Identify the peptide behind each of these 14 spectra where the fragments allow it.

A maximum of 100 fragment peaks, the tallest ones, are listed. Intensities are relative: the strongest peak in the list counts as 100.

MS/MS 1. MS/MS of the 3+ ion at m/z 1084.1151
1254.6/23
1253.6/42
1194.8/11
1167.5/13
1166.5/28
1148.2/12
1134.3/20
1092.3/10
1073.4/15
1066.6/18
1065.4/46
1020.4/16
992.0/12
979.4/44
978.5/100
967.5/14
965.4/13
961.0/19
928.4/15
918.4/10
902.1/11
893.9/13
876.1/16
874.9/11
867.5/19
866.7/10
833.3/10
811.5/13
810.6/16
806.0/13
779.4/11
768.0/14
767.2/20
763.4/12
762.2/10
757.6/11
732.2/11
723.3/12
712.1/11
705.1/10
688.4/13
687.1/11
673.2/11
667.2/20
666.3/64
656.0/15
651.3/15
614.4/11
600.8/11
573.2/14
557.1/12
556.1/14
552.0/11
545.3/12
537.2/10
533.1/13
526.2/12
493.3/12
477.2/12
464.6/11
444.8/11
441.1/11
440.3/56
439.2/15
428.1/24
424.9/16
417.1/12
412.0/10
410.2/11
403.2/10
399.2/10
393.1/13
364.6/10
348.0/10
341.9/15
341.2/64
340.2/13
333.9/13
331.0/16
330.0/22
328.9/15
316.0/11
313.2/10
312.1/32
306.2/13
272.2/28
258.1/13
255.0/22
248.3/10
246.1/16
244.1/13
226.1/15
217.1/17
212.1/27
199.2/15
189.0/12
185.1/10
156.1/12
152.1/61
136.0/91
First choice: unknown

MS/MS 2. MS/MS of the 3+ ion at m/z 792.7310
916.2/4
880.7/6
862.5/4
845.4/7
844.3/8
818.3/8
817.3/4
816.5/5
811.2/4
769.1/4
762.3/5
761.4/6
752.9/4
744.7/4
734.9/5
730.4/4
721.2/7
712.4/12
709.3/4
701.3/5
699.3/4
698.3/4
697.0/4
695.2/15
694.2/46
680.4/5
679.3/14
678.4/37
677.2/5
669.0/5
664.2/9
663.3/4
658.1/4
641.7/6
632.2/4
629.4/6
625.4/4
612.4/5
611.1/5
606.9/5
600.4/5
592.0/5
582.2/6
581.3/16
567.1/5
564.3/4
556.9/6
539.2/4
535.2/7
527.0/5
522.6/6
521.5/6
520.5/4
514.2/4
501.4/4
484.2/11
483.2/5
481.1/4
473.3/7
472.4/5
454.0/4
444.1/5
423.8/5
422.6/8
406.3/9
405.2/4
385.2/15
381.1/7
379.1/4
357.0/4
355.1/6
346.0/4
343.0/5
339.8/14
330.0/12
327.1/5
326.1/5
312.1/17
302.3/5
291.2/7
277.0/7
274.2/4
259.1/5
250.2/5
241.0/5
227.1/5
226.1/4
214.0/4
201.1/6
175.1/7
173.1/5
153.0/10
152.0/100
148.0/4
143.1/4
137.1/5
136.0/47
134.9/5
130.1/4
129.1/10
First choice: EATAQKPT(ph)ASSGSTVTTPPPLVR - 0.40; EATAQKPTAS(ph)SGSTVTTPPPLVR - 0.15; EATAQKPTASSGS(ph)TVTTPPPLVR - 0.15; EATAQKPTASS(ph)GSTVTTPPPLVR - 0.10
Localization is not certain.
Matched peaks (best match): 152.0 b(3)^2, 175.1 y(1), 201.1 b(2), 339.8 y(6)^2, 581.3 y(5), 582.2 y(5) iso1, 629.4 b(6), 678.4 y(6), 679.3 y(6) iso1

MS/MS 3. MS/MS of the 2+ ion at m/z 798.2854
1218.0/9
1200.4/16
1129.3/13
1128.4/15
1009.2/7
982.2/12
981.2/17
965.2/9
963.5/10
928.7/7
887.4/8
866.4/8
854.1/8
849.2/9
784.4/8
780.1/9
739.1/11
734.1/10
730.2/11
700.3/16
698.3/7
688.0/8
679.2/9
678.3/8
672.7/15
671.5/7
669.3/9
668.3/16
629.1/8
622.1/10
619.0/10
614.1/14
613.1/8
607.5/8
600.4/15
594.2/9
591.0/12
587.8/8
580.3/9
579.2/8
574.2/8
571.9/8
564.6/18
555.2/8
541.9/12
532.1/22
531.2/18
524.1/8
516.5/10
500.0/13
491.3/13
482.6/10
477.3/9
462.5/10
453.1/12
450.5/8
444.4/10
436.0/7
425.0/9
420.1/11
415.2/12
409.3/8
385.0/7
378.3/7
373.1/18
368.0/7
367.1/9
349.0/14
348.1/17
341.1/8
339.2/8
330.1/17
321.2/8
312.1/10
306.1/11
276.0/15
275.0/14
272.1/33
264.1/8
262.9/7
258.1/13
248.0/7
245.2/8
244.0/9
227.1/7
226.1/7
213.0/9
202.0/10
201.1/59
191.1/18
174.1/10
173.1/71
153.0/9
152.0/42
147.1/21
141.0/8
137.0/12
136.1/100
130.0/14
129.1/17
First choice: none found

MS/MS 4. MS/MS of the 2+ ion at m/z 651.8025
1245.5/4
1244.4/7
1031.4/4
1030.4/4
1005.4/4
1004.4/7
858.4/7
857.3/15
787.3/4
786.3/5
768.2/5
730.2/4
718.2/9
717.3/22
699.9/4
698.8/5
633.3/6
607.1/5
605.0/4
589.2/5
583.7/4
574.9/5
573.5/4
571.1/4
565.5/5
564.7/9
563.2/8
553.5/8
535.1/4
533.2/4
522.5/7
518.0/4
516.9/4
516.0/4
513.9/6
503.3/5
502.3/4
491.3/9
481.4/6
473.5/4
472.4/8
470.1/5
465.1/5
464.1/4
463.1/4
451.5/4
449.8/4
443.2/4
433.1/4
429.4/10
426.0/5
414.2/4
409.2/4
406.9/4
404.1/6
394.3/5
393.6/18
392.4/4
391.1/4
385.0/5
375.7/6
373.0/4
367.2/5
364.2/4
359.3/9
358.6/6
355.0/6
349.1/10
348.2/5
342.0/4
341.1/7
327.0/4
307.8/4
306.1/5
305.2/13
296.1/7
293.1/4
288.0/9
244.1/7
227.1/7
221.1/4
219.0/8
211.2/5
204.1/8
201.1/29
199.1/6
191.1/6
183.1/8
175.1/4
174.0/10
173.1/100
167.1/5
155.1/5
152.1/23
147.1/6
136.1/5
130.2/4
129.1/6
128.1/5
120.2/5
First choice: SIFAS(ph)PESVTGK - 0.99
PTMs: phosphorylation on S5
Molecular formula: C54H88N13O22P
Bond coverage: 7 of 11
Residues the ladder does not order: S1-I2, A4-S5, P6-E7, S8-V9
Matched peaks: 129.1 y(1)-H2O, 147.1 y(1), 173.1 a(2), 183.1 b(2)-H2O, 201.1 b(2), 204.1 y(2), 288.0 y(3)-NH3, 305.2 y(3), 348.2 b(3), 359.3 y(7)^2, 391.1 a(4), 393.6 y(8)-H3PO4^2, 429.4 y(9)-H3PO4^2, 491.3 y(5), 717.3 y(7), 718.2 y(7) iso1, 857.3 y(9)-H3PO4, 858.4 y(9)-H3PO4 iso1, 1004.4 y(10)-H3PO4, 1005.4 y(10)-H3PO4 iso1

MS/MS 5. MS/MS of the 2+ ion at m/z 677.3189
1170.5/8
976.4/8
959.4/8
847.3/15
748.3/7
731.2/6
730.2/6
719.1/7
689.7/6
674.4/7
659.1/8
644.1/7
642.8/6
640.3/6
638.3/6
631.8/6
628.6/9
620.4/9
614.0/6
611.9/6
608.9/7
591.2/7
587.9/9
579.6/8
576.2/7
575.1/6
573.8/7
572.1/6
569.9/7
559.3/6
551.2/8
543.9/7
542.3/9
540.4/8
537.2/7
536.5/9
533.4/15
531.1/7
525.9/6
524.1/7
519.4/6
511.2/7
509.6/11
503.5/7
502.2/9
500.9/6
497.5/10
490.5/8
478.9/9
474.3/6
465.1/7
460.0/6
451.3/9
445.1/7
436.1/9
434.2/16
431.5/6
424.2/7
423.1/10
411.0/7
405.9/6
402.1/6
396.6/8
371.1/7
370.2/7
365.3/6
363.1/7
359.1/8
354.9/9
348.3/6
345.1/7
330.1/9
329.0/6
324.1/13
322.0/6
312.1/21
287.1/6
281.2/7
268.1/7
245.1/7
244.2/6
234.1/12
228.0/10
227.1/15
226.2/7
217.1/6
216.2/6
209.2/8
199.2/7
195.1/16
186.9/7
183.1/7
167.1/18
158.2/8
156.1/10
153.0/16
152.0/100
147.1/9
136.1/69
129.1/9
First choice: LS(ph)PEVQSVAESK - 0.99
PTMs: phosphorylation on S2
Molecular formula: C54H93N14O24P
Bond coverage: 10 of 11
Residues the ladder does not order: L1-S2
Matched peaks: 129.1 y(1)-H2O, 147.1 y(1), 183.1 b(2)-H3PO4, 216.2 y(2)-H2O, 217.1 y(2)-NH3, 234.1 y(2), 281.2 b(2), 345.1 y(3)-H2O, 363.1 y(3), 434.2 y(4), 533.4 y(5), 620.4 y(6), 628.6 prec-H3PO4^2, 748.3 y(7), 847.3 y(8), 976.4 y(9)

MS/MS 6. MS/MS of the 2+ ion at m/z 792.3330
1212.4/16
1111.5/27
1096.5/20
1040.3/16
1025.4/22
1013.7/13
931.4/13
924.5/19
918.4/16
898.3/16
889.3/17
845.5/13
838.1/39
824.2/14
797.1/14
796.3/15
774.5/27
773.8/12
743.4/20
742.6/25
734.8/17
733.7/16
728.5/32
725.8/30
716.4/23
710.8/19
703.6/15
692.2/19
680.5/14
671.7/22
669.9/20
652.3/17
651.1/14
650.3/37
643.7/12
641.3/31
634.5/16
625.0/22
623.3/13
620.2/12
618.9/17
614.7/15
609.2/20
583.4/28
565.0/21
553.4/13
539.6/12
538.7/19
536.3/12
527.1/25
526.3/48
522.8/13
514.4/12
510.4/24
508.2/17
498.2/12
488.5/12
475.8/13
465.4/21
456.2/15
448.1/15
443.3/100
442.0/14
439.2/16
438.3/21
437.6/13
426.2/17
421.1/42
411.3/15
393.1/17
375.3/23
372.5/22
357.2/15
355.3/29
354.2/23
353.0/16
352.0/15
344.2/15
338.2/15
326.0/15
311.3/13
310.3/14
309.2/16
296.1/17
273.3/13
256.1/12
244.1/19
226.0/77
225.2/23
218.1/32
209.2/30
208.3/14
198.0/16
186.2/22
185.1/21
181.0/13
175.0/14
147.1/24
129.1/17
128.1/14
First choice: QNETADEATT(ph)PQAK - 0.95
PTMs: phosphorylation on T10
Molecular formula: C60H99N18O30P
Bond coverage: 8 of 13
Residues the ladder does not order: N2-E3, D6-E7, A8-T10, P11-Q12
Matched peaks: 129.1 y(1)-H2O, 147.1 y(1), 218.1 y(2), 225.2 b(2)-H2O, 226.0 b(2)-NH3, 344.2 a(3), 354.2 b(3)-H2O, 355.3 b(3)-NH3, 443.3 y(4), 456.2 b(4)-NH3, 526.3 y(5)-H3PO4 or b(5)-H2O, 641.3 b(6)-H2O, 728.5 y(13)^2, 743.4 prec-H3PO4^2, 796.3 y(7), 1040.3 y(9), 1111.5 y(10), 1212.4 y(11)

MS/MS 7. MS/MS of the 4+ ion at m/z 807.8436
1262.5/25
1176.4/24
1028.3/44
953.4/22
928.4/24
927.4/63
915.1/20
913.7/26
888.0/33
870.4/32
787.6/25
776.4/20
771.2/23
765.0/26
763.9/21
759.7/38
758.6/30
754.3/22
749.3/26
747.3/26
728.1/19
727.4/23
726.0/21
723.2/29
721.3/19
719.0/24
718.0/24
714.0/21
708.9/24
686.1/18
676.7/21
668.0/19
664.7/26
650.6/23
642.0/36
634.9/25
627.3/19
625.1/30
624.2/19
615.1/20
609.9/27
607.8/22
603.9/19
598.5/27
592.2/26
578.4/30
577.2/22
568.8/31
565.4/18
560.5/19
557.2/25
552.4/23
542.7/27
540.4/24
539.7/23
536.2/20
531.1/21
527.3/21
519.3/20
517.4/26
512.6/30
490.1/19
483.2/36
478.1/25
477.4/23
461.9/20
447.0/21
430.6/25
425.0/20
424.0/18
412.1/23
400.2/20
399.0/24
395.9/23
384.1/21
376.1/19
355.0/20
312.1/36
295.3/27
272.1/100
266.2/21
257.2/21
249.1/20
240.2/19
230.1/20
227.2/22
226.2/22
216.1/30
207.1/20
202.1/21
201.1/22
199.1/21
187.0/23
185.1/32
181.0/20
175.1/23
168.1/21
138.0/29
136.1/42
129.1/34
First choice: TNS(ph)DSALHQSTMTPSQAESFTGGSQDAHQK - 0.25; TNSDSALHQS(ph)TMTPSQAESFTGGSQDAHQK - 0.20; TNSDSALHQSTMT(ph)PSQAESFTGGSQDAHQK - 0.20; TNSDS(ph)ALHQSTMTPSQAESFTGGSQDAHQK - 0.15
Localization is not certain.
Matched peaks (best match): 129.1 y(1)-H2O, 199.1 b(2)-NH3, 216.1 b(2), 355.0 a(3), 412.1 y(3), 483.2 y(4), 776.4 b(14)^2, 870.4 y(8), 888.0 y(17)^2, 927.4 y(9), 928.4 y(9) iso1, 1028.3 y(10), 1262.5 y(12)

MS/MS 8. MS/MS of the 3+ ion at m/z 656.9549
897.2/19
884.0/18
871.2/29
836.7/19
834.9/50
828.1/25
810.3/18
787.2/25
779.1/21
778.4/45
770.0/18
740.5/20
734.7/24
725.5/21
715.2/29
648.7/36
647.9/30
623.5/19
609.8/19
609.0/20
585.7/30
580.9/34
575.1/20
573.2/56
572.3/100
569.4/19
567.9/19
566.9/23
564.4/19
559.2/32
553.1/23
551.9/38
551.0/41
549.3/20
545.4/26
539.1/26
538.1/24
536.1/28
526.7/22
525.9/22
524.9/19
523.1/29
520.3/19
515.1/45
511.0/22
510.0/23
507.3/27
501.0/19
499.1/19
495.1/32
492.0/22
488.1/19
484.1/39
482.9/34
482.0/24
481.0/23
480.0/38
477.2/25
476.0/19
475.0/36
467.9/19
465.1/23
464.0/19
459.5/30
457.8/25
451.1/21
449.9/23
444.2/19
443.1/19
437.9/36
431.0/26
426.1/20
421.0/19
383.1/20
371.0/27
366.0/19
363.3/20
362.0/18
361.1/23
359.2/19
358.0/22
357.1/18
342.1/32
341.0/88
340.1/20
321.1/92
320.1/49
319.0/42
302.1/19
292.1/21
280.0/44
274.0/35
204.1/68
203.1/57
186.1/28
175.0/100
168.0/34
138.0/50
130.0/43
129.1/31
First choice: MALSSSHSSEGRS(ph)PPSSGK - 0.80; MALSSSHSS(ph)EGRSPPSSGK - 0.05; MALSSSHS(ph)SEGRSPPSSGK - 0.05
Localization is not certain.
Matched peaks (best match): 129.1 y(1)-H2O, 175.0 a(2), 203.1 b(2), 204.1 y(2), 475.0 y(5), 572.3 y(6), 740.5 y(14)^2, 884.0 y(17)^2

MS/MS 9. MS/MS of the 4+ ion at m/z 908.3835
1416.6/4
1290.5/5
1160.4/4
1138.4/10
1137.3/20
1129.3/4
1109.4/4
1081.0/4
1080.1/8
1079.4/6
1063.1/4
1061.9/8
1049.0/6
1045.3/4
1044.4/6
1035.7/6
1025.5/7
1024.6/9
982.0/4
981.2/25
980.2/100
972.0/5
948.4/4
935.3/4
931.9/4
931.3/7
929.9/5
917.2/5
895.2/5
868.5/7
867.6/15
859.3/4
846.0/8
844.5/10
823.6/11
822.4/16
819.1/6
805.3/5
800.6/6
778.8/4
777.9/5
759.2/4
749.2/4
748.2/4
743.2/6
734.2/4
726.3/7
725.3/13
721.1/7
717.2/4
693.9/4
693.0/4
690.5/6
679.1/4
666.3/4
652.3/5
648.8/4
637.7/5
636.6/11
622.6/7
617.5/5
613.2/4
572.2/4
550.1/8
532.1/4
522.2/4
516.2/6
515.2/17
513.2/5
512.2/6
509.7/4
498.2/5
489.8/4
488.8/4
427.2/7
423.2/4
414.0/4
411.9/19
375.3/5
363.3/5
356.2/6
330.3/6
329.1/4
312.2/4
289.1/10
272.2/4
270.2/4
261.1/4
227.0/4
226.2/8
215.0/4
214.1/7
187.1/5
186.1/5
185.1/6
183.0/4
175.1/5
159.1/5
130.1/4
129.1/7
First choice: SPS(ph)S(ph)ES(ph)EAENVDAQPQSTVRPEEIPPIPENR with an M+1 precursor - 0.55; S(ph)PSS(ph)ES(ph)EAENVDAQPQSTVRPEEIPPIPENR with an M+1 precursor - 0.20; S(ph)PS(ph)SES(ph)EAENVDAQPQSTVRPEEIPPIPENR with an M+1 precursor - 0.20
Localization is not certain.
Matched peaks (best match): 175.1 y(1), 185.1 b(2), 289.1 y(2), 411.9 y(7)^2, 515.2 y(4), 516.2 y(4) iso1, 550.1 b(5)-H3PO4, 717.2 b(6)-H3PO4, 725.3 y(6), 726.3 y(6) iso1, 822.4 y(7), 823.6 y(7) iso1, 846.0 b(7)-H3PO4, 867.6 y(15)^2, 917.2 b(8)-H3PO4, 980.2 y(17)^2, 1137.3 y(20)^2, 1160.4 b(10)-H3PO4, 1290.5 y(11)

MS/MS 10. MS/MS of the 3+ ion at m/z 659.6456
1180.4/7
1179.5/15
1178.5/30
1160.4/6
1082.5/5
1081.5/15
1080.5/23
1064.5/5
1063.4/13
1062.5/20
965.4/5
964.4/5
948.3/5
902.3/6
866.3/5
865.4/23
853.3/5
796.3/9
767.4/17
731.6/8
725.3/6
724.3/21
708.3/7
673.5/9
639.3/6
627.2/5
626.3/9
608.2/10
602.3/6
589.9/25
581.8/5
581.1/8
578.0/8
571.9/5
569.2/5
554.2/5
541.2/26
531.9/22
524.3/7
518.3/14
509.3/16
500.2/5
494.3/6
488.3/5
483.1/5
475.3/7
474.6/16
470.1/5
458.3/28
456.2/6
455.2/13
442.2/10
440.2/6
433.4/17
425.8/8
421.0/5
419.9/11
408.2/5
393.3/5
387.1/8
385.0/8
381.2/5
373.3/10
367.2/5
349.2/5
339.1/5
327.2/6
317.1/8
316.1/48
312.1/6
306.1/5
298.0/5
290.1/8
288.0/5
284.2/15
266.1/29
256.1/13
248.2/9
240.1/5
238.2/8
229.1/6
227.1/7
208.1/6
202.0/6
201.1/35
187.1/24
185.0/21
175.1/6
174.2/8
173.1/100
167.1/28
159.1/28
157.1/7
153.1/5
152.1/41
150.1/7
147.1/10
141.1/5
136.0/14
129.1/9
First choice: SLDAEPSVPSAAKPSS(ph)PEK - 0.90; SLDAEPSVPSAAKPS(ph)SPEK - 0.10
Localization is not certain.
PTMs: phosphorylation on S16
Molecular formula: C81H134N21O34P
Bond coverage: 9 of 18
Residues the ladder does not order: S1-L2, E5-S7, S10-K13, P14-S16, P17-E18
Matched peaks (best match): 129.1 y(1)-H2O, 147.1 y(1), 173.1 a(2), 187.1 y(3)^2, 201.1 b(2), 316.1 b(3), 373.3 y(3), 387.1 b(4), 442.2 y(4)-H3PO4, 541.2 y(10)^2, 589.9 y(11)^2, 626.3 y(6)-H3PO4, 639.3 y(12)^2, 724.3 y(6), 725.3 y(6) iso1, 796.3 y(15)^2, 965.4 b(10)-H2O, 1178.5 y(11), 1179.5 y(11) iso1

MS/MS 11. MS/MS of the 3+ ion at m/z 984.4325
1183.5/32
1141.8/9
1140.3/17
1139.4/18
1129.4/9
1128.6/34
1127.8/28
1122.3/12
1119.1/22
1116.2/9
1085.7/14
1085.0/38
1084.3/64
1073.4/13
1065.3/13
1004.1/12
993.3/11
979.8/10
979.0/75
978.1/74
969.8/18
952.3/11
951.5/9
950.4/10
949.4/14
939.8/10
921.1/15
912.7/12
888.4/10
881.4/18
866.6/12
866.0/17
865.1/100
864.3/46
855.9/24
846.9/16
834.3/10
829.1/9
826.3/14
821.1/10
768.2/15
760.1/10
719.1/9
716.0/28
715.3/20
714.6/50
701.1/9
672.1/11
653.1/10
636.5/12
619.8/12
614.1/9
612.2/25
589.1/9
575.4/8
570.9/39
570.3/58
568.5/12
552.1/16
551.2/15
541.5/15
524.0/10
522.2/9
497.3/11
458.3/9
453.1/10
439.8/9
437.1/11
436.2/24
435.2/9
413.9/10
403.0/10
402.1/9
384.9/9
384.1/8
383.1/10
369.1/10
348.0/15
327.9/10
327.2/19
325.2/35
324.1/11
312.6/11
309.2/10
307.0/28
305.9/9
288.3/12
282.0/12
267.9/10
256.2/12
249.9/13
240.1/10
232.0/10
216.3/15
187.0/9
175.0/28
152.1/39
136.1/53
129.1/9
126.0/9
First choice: no confident match

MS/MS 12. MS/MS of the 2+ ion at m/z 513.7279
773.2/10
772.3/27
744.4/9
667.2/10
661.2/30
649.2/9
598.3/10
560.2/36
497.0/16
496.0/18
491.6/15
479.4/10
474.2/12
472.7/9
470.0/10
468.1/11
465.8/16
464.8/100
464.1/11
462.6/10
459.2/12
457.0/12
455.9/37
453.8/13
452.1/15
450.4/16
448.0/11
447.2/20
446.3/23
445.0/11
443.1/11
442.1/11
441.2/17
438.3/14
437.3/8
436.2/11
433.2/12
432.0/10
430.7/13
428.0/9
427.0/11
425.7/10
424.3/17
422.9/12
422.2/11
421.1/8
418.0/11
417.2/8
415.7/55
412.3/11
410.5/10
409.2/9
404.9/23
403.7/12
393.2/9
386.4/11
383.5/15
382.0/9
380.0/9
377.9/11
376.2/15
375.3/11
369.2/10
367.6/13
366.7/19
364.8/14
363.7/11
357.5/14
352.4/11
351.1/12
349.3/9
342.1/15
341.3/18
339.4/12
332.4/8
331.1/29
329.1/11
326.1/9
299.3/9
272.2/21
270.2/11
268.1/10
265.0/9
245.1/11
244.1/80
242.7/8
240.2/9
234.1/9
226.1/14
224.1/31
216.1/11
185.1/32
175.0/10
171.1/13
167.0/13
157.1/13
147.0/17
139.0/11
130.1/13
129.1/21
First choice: S(ph)PTTTQSPK - 0.80; SPT(ph)TTQSPK - 0.15
Localization is not certain.
Matched peaks (best match): 147.0 y(1), 167.0 b(2)-H3PO4, 226.1 y(2)-H2O, 244.1 y(2), 265.0 b(2), 268.1 b(3)-H3PO4, 331.1 y(3), 459.2 y(4), 464.8 prec-H3PO4^2, 560.2 y(5), 661.2 y(6)

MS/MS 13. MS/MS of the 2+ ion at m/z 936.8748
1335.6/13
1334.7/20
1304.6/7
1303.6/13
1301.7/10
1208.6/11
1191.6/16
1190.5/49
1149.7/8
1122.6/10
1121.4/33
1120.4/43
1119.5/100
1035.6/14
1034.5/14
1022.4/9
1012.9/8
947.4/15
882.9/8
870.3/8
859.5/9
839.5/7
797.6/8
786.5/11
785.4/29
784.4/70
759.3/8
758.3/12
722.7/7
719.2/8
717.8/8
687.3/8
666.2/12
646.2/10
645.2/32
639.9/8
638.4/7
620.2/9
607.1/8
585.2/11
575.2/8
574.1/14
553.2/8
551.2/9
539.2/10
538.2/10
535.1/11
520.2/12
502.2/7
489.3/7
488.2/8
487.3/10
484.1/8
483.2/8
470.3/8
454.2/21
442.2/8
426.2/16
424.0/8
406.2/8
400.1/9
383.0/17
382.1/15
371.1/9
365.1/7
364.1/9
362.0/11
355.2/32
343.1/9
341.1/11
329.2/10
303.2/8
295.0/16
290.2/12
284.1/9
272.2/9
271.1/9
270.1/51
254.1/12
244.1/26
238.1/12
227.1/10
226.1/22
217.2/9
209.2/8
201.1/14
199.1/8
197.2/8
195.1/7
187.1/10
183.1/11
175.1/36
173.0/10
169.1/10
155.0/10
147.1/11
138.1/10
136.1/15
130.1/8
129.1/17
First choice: S(ph)SSVGS(ph)SSSYPISSAGPR - 0.15; S(ph)SSVGSS(ph)SSYPISSAGPR - 0.15; SS(ph)SVGS(ph)SSSYPISSAGPR - 0.15; SS(ph)SVGSS(ph)SSYPISSAGPR - 0.10
Localization is not certain.
Matched peaks (best match): 136.1 imm Y, 175.1 y(1), 244.1 b(3)-H3PO4, 254.1 y(2)-H2O, 329.2 y(3), 343.1 b(4)-H3PO4, 382.1 y(4)-H2O, 400.1 y(4) or b(5)-H3PO4, 424.0 b(4)-NH3, 487.3 y(5), 574.1 y(6), 687.3 y(7), 784.4 y(8), 785.4 y(8) iso1, 947.4 y(9), 1034.5 y(10), 1208.6 y(12), 1334.7 y(14)-H3PO4, 1335.6 y(14)-H3PO4 iso1

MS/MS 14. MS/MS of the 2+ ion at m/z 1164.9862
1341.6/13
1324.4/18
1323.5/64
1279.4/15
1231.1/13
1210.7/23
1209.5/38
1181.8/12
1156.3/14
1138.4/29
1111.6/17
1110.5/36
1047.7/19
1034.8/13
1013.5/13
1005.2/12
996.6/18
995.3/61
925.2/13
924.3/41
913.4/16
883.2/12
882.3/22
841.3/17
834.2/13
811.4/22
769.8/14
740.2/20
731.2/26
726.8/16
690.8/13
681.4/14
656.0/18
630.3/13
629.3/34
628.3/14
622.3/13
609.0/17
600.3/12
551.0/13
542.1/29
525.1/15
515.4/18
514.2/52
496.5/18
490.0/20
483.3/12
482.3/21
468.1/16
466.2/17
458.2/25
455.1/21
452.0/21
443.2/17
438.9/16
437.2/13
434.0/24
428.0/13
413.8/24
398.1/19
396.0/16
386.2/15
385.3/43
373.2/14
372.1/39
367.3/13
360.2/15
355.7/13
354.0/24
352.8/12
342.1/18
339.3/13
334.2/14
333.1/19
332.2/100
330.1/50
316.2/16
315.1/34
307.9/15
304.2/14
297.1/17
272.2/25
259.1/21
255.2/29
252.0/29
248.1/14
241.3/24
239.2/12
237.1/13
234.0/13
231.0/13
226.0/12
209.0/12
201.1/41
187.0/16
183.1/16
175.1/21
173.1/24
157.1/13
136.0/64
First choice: SLEET(ph)LHNVDLSS(ph)DDELPR - 0.55; SLEET(ph)LHNVDLS(ph)SDDELPR - 0.20; SLEETLHNVDLS(ph)S(ph)DDELPR - 0.15
Localization is not certain.
Matched peaks (best match): 157.1 y(1)-H2O, 173.1 a(2), 175.1 y(1), 183.1 b(2)-H2O, 201.1 b(2), 272.2 y(2), 330.1 b(3), 367.3 y(3)-H2O, 385.3 y(3), 386.2 y(3) iso1, 514.2 y(4), 542.1 b(5)-H3PO4, 622.3 b(5)-H2O, 629.3 y(5), 630.3 y(5) iso1, 924.3 b(16)-H3PO4^2, 1013.5 y(9)-H3PO4, 1156.3 prec-H2O^2, 1341.6 y(12)-H3PO4

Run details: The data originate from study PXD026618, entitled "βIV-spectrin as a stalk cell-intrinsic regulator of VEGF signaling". Taxonomy: Mus musculus. Instrument of acquisition: Orbitrap Fusion Lumos. Fragment m/z values are accurate only to about 0.5.